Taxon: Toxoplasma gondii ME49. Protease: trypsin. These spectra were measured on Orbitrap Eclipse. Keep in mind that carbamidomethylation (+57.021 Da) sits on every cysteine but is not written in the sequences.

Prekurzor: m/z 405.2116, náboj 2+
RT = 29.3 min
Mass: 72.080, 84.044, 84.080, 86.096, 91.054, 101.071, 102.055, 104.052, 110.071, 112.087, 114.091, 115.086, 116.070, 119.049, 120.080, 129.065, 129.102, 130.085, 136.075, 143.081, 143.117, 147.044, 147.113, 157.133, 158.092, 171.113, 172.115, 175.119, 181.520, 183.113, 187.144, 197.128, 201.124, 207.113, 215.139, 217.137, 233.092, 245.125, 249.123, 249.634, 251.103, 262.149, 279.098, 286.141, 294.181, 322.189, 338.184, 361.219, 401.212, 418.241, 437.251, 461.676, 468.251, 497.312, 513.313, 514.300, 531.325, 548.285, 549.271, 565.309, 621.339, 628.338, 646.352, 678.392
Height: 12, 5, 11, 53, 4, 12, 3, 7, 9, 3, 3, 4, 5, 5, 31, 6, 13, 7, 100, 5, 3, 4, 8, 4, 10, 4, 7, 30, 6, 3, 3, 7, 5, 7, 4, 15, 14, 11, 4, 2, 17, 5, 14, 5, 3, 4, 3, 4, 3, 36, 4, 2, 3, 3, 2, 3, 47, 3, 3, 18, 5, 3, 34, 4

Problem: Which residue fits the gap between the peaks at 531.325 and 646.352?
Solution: That is a gap of 115.027, so it matches aspartate (D) (residue mass 115.027).

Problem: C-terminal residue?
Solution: Arginine, R.

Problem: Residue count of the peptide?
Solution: Residues: 7.

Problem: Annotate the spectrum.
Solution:
* 175.119 = y1 +R
* 262.149 = y2 +S
* 361.219 = y3 +V
* 418.241 = y4 +G
* 531.325 = y5 +L
* 646.352 = y6 +D
* 279.098 = b2 +YD
* 158.092 = y1-NH3
* 245.125 = y2-NH3
* 401.212 = y4-NH3
* 513.313 = y5-H2O
* 514.300 = y5-NH3
* 628.338 = y6-H2O
* 251.103 = a2
* 143.117 = int. LG-CO
* 171.113 = int. LG
* 286.141 = int. DLG
* 72.080 = Imm-V
* 86.096 = Imm-L/I
* 112.087 = Imm-R-NH3
* 136.075 = Imm-Y

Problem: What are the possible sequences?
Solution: YDLGVSR (prob. 99%)

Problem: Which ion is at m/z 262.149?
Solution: m/z 262.149 = y2; the last 2 residues (SR), charge 1+.

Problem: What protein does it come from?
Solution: Palmitoyltransferase (TGME49_278850, A0A125YWM0), residues 313 to 319.

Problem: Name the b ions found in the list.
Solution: b2.

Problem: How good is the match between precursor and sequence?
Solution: The error is +0.9 ppm, given a calculated m/z of 405.2112.